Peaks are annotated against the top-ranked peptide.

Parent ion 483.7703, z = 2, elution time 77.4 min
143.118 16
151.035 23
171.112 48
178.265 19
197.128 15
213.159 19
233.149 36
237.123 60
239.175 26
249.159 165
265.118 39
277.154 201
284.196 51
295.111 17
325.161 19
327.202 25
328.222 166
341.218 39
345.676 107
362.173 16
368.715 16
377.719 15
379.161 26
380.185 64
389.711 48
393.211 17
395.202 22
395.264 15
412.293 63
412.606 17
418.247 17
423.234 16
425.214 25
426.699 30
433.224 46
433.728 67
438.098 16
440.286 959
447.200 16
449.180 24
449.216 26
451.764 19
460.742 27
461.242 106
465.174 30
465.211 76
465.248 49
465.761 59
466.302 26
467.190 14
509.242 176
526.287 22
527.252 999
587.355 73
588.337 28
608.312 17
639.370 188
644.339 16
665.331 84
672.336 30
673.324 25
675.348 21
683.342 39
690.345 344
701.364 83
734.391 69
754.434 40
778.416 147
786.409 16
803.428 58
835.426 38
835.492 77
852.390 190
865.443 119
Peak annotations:
y2 +TI: 233.149
y3 +M[+15.9949]: 380.185
y4 +F: 527.252
y6 +GV: 683.342
b2 +VA: 171.112
b3 +L: 284.196
b4 +G: 341.218
b5 +V: 440.286
b6 +F: 587.355
b7 +M[+15.9949]: 734.391
y3-H2O: 362.173
y4-H2O: 509.242
y5-H2O: 608.312
y6-H2O: 665.331
y7-H2O: 778.416
a2: 143.118
a5: 412.293
FM[+15.9949] internal: 295.111
Call: VALGVFM[+15.9949]TI 99%
Mass error: +0.5 ppm
Bond coverage: 6 of 8
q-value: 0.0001
Stretches of unproven order: V1-A2, T8-I9
Probably co-isolated: VLPESLPVL (2+, m/z 483.80): b2 213.159, y3 328.222, b5 526.287, b6 639.370, y7 754.434, b8 835.492

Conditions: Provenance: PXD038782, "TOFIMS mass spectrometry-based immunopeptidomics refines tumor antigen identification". The specimen is from Homo sapiens. The analysis was done without digesting the sample with a protease. The fragmentation method was CID.